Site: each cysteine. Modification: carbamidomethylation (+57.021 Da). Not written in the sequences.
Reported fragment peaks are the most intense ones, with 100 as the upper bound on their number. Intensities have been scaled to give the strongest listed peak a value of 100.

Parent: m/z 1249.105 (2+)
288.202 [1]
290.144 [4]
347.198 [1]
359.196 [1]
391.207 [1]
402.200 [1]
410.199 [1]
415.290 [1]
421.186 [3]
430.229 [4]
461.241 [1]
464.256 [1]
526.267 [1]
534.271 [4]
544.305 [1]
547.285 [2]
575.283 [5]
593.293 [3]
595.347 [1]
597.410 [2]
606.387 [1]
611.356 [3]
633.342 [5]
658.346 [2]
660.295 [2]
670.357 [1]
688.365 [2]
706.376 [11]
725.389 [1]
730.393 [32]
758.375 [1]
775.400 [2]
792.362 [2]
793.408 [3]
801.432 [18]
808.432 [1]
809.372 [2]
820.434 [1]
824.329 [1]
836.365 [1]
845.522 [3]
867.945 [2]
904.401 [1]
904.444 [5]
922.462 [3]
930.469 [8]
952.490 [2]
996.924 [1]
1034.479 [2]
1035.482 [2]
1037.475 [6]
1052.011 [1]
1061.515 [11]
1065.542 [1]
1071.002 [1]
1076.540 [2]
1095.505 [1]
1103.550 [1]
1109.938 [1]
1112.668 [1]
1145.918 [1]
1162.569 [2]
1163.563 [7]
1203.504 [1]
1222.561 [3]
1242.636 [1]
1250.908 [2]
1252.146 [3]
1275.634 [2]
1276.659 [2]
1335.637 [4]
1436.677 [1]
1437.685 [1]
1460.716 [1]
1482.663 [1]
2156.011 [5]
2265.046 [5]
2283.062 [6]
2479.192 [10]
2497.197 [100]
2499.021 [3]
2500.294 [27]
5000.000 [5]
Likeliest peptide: TLQSYLAEDGQLTM[+15.9949]EAPVLMDR
Certainty: very strong
Modifications: oxidation on M14
Monoisotopic mass: 2496.1876 Da
Matched intensity: 55%
Bonds covered: 11 of 21
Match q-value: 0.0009
Residues whose order the peaks leave open: T1-L2, Q3-S4, A7-M14, D21-R22
Peak assignments:
y2: 290.144
y3: 421.186
b4: 430.229
y4: 534.271
b5-H2O: 575.283
b5: 593.293
y5: 633.342
b6-H2O: 688.365
b6: 706.376
y6: 730.393
y7: 801.432
y8: 930.469
y18++: 1034.479
y20-H2O: 2265.046
y20: 2283.062
precursor: 2497.197

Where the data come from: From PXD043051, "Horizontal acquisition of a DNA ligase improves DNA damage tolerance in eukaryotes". Taxon: Adineta vaga. The sample: material: whole animal soluble protein extract. The protease here was trypsin. Acquired on timsTOF Pro.